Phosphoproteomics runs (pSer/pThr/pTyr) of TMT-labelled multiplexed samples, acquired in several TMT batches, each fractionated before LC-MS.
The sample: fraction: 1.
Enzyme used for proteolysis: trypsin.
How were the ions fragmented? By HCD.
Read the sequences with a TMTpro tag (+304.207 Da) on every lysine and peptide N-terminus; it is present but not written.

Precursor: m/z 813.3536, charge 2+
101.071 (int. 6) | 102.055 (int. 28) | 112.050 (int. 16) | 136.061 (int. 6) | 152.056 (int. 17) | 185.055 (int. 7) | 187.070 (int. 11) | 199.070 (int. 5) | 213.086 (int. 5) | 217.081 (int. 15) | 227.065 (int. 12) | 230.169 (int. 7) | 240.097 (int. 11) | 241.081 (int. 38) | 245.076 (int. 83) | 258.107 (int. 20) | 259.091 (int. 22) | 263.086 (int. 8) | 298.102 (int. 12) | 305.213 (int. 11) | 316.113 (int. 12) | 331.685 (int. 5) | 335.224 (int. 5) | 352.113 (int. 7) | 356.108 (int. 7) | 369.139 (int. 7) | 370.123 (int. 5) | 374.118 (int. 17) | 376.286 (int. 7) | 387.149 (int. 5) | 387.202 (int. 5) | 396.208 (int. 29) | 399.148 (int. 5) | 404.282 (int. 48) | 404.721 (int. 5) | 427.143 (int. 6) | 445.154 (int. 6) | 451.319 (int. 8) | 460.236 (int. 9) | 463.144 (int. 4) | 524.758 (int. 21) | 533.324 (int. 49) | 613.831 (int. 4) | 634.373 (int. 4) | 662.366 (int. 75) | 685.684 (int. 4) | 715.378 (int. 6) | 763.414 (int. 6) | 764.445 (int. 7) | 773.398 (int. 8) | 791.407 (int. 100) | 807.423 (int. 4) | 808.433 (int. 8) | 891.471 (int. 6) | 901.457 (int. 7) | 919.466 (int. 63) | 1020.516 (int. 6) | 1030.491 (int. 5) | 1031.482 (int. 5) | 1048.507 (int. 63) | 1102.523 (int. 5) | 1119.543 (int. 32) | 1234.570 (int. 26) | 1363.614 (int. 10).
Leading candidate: VEEEQEADEED (0.99)
Modified residues: only the fixed ones | Molecular formula: C59[13C]7H101N13[15N]2O32 | Monoisotopic mass: 1624.6913 Da | Error: +0.9 ppm | Cleavages seen: 9 of 10 | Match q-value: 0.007 | Measured neutral mass: 1624.693 Da | Order not shown by the fragments: E10-D11
Labelled peaks:
  263.09 y(2)
  404.28 b(1)
  533.32 b(2)
  662.37 b(3)
  791.41 b(4)
  919.47 b(5)
  1048.51 b(6)
  1119.54 b(7)
  1234.57 b(8)
  1363.61 b(9)
  245.08 y(2)-H2O
  374.12 y(3)-H2O
  773.40 b(4)-H2O
  901.46 b(5)-H2O
  1030.49 b(6)-H2O
  1031.48 b(6)-NH3
  1102.52 b(7)-NH3
  376.29 a(1)
  634.37 a(3)
  763.41 a(4)
  891.47 a(5)
  1020.52 a(6)
  187.07 AD internal
  240.10 EQ-H2O internal
  241.08 EE-H2O internal
  258.11 EQ internal
  259.09 EE internal
  298.10 EAD-H2O internal
  316.11 EAD internal
  369.14 EEQ-H2O internal
  387.15 EEQ internal
  445.15 EADE internal
  101.07 imm. Q
  102.06 imm. E
  305.21 intact tag